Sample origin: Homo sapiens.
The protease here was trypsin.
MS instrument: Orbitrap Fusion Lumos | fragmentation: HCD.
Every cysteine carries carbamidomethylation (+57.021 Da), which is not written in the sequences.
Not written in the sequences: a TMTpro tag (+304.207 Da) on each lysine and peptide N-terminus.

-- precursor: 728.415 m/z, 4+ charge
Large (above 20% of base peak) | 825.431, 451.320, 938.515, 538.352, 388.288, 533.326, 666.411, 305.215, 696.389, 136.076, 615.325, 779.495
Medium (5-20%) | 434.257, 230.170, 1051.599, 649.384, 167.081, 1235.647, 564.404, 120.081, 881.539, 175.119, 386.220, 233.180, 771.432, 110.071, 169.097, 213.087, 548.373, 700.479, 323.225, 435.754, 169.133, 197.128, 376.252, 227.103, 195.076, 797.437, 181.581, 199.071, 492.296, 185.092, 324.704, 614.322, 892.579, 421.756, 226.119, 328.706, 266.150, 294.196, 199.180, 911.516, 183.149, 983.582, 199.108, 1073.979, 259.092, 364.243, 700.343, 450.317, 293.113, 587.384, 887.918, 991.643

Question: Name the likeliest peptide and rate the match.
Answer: EVYELLDS[Phospho]PGKVLLQSK
How sure: firm, 99%

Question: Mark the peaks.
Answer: 451.32 y1; 538.35 y2; 666.41 y3; 779.50 y4; 892.58 y5; 991.64 y6; 434.26 b1; 533.33 b2; 696.39 b3; 825.43 b4; 938.52 b5; 1051.60 b6; 649.38 y3-NH3; 324.70 y3-H2O(2+); 881.54 y11-H3PO4(2+); 1235.65 b8-H3PO4; 911.52 b11-H3PO4(2+); 797.44 a4; 293.11 internal YE; 587.38 internal PGK; 136.08 imm(Y); 305.22 cleaved tag

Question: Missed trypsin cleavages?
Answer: The number of missed sites is 1: after K11.